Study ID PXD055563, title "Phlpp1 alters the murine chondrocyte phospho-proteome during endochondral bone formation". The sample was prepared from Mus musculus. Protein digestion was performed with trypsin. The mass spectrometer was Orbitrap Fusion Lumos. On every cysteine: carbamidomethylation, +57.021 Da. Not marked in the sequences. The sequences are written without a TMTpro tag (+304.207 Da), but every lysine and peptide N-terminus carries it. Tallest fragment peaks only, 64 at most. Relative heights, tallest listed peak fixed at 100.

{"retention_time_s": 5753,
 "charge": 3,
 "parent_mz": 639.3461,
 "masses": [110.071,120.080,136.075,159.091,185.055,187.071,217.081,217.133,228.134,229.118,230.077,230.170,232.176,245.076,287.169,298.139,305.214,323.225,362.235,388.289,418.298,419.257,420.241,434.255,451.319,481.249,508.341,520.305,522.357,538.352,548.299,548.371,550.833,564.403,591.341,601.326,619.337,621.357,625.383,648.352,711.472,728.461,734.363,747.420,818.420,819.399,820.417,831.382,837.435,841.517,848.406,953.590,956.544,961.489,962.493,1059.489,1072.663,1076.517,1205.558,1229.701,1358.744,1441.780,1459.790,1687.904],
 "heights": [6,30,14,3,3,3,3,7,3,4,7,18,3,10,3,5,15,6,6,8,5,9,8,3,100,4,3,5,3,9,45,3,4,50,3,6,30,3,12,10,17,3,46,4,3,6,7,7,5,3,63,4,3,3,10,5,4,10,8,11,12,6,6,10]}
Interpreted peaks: {"imm(F)": 120.080, "int GE": 187.071, "int DE-CO": 217.081, "int NL": 228.134, "int LD": 229.118, "int DN": 230.077, "int DE": 245.076, "intact tag": 305.214, "b1": 362.235, "b2": 419.257, "y1": 451.319, "a3": 520.305, "b3": 548.299, "y2": 564.403, "a4": 591.341, "b4-H2O": 601.326, "b4": 619.337, "y3": 711.472, "b5": 734.363, "a6": 820.417, "b6-NH3": 831.382, "b6": 848.406, "b7": 961.489, "b8-NH3": 1059.489, "b8": 1076.517, "b9": 1205.558}
Suggested sequence: GGEADNLDEFLK, secure
Theoretical neutral mass: 1915.0184 Da; Precursor error: -1.0 ppm; Bonds covered: 11 of 11; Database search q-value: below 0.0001; Organism: Mus musculus; Measured neutral mass: 1915.016 Da; Order taken from the database: none